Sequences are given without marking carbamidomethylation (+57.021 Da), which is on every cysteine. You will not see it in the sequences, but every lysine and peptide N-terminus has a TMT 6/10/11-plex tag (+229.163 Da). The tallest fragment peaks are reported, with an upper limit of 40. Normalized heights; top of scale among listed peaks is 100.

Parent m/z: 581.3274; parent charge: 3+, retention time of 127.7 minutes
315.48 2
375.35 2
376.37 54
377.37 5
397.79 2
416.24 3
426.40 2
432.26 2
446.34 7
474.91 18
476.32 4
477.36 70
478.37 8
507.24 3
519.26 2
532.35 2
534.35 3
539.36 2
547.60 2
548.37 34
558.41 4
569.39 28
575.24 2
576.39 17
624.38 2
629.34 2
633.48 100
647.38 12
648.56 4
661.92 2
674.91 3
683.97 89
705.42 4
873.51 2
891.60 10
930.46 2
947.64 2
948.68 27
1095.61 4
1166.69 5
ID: AFAEGWGFAVTK, probability 99%
Precursor error: -0.1 ppm; Protein: dihydropyrimidine dehydrogenase (NADP(+)) (PAPYR_7651, A0ABQ8UI72); Position in protein: 549-560; Residues the ladder does not order: A1-G5
Ions assigned: {"y1": 376.37, "y2": 477.36, "y3": 576.39, "y4": 647.38, "y5++": 397.79, "b5": 705.42, "b6": 891.60, "b6++": 446.34, "b7": 948.68, "b7++": 474.91, "b8": 1095.61, "b9": 1166.69, "b10++": 633.48, "b11++": 683.97, "y3-H2O": 558.41, "y4-H2O": 629.34, "b11-H2O++": 674.91, "y1 isotope": 377.37, "y2 isotope": 478.37}

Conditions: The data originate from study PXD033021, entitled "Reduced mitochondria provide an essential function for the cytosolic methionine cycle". Organism(s): Paratrimastix pyriformis. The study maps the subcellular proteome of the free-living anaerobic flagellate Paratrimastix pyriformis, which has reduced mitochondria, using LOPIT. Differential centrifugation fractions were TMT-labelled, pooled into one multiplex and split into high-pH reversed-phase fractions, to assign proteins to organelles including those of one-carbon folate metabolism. Sample details: material: cells; tmt channels: differential centrifugation subcellular fractions (LOPIT). Peptides were produced with trypsin as the protease. Acquired on Orbitrap Fusion with CID. Fragments were measured at unit resolution, so match them within 0.5 m/z.